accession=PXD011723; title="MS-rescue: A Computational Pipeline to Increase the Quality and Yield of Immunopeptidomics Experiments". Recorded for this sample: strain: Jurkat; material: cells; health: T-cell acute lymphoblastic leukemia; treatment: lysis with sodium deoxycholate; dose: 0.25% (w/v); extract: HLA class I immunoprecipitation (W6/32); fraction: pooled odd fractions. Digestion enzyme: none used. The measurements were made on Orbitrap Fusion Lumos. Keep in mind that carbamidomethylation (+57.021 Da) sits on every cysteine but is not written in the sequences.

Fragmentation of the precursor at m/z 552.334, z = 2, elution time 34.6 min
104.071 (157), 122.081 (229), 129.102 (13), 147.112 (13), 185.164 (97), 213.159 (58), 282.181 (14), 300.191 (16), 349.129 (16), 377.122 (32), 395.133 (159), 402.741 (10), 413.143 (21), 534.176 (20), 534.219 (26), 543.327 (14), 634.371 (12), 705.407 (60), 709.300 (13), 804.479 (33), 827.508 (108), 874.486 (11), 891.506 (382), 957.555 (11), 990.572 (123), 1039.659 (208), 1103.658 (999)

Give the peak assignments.
147.112 [y1], 634.371 [y5], 705.407 [y6], 804.479 [y7], 402.741 [y7++], 891.506 [y8], 990.572 [y9], 213.159 [b2], 300.191 [b3], 957.555 [b9], 129.102 [y1-H2O], 827.508 [y8-CH4SO], 874.486 [y8-NH3], 282.181 [b3-H2O], 185.164 [a2], 543.327 [prec-H2O++], 1103.658 [prec]

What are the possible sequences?
IVSVAARM[+15.9949]LK
How sure: near certain

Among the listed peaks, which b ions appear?
b2, b3 and b9.

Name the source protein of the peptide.
Isochorismatase domain-containing protein 2 (ISOC2, Q96AB3), residues 37 to 46.